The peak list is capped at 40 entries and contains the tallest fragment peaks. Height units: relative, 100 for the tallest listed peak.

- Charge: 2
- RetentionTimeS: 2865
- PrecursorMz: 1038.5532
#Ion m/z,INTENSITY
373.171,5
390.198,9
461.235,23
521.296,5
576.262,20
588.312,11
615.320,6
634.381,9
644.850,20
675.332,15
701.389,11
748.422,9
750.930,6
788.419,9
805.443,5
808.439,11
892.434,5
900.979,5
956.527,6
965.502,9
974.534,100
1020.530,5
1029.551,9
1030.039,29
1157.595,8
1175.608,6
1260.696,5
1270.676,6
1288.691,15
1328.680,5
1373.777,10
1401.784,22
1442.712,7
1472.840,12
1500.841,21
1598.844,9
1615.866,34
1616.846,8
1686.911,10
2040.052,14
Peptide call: RLNHINGPSWLIVDANEK
Certainty: 99%
Monoisotopic mass: 2075.0912 Da | Share of listed intensity explained: 72% | Bond coverage: 12 of 17 | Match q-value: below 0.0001 | Neutral mass: 2075.092 Da | Stretches of unproven order: R1-H4, P8-W10
Marked peaks: 1615.866 (b14), 1030.039 (precursor-NH3++), 461.235 (y4), 1401.784 (b12), 1500.841 (b13), 576.262 (y5), 644.850 (b11++), 675.332 (y6), 1288.691 (b11), 1472.840 (a13), 701.389 (b12++), 588.312 (b10++), 808.439 (b14++), 1686.911 (b15), 1373.777 (a12), 965.502 (b17++), 788.419 (y7), 1029.551 (precursor-H2O++), 634.381 (b5), 748.422 (b6), 1598.844 (b14-NH3), 390.198 (y3), 1157.595 (b10-H2O), 1270.676 (b11-H2O), 1175.608 (b10), 750.930 (b13++), 1328.680 (y12), 900.979 (b16++), 1260.696 (a11), 521.296 (b4), 805.443 (b7), 373.171 (y3-NH3)

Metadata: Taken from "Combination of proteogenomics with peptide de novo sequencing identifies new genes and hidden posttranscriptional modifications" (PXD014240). The sample under study is from Sordaria macrospora. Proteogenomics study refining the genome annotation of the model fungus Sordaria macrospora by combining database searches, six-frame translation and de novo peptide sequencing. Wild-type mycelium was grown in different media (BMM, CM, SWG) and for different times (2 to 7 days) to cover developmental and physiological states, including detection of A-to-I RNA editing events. Conditions of this sample: strain: R19027 (wild type); genotype: wild type; genome: PRJNA391581; material: mycelium; time: 7 days; medium: BMM liquid medium; method: trypsin digestion, pH 8. Digested with trypsin.